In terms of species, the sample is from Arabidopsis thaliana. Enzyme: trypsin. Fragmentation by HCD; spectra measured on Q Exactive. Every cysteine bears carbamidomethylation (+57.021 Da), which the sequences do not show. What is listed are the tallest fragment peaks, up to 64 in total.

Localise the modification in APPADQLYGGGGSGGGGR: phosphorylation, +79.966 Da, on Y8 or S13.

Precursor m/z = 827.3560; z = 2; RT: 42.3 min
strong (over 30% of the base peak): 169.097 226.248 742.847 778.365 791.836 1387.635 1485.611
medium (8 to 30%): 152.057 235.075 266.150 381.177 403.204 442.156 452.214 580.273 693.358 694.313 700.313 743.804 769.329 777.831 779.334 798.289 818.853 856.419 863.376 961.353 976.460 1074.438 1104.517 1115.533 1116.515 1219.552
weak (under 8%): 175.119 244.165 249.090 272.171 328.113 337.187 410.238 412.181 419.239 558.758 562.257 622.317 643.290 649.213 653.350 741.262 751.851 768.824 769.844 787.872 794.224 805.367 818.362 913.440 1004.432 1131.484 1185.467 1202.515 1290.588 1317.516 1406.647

Answer: S13 (APPADQLYGGGGS(+79.97)GGGGR). On the basis of y9 at 741.262, y10 at 798.289 and b8 at 856.419, the site that fits is S13, not Y8.

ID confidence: 0.99
Labelled peaks:
175.119	y1
403.204	y5
741.262	y9
798.289	y10
961.353	y11
1074.438	y12
1317.516	y14
1485.611	y16
791.836	y17++
169.097	b2
266.150	b3
337.187	b4
452.214	b5
580.273	b6
693.358	b7
856.419	b8
913.440	b9
643.290	y9-H3PO4
700.313	y10-H3PO4
863.376	y11-H3PO4
976.460	y12-H3PO4
1104.517	y13-H3PO4
1185.467	y13-NH3
1219.552	y14-H3PO4
1290.588	y15-H3PO4
1387.635	y16-H3PO4
742.847	y17-H3PO4++
562.257	b6-H2O
778.365	p-H3PO4++
381.177	int. PPAD
412.181	int. PADQ
622.317	int. PPADQL